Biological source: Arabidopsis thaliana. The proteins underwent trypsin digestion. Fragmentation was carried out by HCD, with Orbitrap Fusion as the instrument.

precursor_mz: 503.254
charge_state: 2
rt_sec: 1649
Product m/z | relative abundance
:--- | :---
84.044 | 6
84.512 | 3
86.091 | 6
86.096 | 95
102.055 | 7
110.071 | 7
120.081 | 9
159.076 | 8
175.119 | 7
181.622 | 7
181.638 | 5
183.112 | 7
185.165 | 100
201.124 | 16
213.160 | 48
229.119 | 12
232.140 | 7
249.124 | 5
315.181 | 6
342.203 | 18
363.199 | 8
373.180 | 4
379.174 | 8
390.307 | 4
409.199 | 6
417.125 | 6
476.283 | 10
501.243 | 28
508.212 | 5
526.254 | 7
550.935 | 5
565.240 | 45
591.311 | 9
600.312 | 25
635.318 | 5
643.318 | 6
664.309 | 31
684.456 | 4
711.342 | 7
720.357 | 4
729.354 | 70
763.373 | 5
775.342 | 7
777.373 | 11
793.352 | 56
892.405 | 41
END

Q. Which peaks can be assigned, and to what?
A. 175.119 -> y1 +R; 232.140 -> y2 +G; 379.174 -> y3 +M(+15.99); 565.240 -> y5 +GE; 664.309 -> y6 +V; 793.352 -> y7 +E; 213.160 -> b2 +LV; 342.203 -> b3 +E; 501.243 -> y5-CH4SO; 600.312 -> y6-CH4SO; 729.354 -> y7-CH4SO; 775.342 -> y7-H2O; 185.165 -> a2; 201.124 -> VE-CO internal; 229.119 -> VE internal; 84.044 -> immonium E-H2O; 86.096 -> immonium L/I; 102.055 -> immonium E

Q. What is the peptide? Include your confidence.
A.
1) LVEVGEM(+15.99)GR 99%

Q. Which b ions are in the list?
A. b2 and b3.

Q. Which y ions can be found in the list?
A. y1, y2, y3, y5, y6 and y7.

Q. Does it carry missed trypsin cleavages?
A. The peptide contains none.